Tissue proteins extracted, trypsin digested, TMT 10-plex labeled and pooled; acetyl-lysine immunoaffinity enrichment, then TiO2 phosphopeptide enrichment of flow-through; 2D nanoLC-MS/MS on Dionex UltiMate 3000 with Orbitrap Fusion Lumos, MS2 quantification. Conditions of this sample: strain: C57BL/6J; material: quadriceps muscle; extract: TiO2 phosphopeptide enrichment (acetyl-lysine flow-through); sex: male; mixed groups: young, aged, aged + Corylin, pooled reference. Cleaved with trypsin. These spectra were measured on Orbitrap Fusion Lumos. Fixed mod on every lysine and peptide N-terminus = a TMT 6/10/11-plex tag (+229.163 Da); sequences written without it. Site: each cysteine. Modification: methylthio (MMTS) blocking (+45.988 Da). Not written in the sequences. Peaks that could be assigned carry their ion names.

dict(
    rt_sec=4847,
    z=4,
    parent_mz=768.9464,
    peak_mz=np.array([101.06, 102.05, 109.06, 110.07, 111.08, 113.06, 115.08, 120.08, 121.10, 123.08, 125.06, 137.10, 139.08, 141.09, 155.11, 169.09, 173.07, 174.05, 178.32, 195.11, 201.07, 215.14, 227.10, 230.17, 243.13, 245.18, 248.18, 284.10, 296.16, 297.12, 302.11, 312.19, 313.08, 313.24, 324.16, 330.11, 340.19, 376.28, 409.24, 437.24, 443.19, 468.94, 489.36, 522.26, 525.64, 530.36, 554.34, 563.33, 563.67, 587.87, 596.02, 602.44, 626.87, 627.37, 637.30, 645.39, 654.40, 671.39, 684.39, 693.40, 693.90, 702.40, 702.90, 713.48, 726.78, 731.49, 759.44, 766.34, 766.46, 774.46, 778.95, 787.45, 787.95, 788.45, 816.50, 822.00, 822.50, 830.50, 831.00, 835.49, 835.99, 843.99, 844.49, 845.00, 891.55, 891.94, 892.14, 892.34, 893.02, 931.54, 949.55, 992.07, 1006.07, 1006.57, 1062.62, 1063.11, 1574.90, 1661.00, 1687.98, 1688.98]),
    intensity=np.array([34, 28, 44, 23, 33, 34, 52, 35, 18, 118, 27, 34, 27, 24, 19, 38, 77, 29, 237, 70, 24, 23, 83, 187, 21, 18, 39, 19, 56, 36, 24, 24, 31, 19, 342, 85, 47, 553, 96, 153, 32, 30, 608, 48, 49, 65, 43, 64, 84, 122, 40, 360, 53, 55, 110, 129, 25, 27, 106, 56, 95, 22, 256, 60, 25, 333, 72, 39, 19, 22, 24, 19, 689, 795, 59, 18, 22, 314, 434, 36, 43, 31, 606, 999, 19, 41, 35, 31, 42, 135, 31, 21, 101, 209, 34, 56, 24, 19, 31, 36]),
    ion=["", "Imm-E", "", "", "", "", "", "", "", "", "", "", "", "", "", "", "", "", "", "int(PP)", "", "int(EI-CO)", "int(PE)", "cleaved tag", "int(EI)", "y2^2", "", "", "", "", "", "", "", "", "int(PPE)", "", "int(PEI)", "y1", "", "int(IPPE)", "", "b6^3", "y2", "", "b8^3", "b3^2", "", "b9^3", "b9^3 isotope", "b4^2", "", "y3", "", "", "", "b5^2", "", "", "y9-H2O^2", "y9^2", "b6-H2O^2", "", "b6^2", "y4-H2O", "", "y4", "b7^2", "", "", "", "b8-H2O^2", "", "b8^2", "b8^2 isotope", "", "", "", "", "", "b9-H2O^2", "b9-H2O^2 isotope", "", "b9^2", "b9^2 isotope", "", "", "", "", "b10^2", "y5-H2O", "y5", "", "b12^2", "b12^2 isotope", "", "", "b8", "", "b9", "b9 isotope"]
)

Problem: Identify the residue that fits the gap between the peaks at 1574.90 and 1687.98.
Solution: The spacing comes out at 113.08. That corresponds to leucine or isoleucine (L/I), residue mass 113.08.

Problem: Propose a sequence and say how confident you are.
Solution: KKDDDDLGIPPEIW(+31.99)ELLK
Conf.: 0.90

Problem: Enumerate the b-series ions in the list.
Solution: b3, b4, b5, b6, b7, b8, b9, b10 and b12.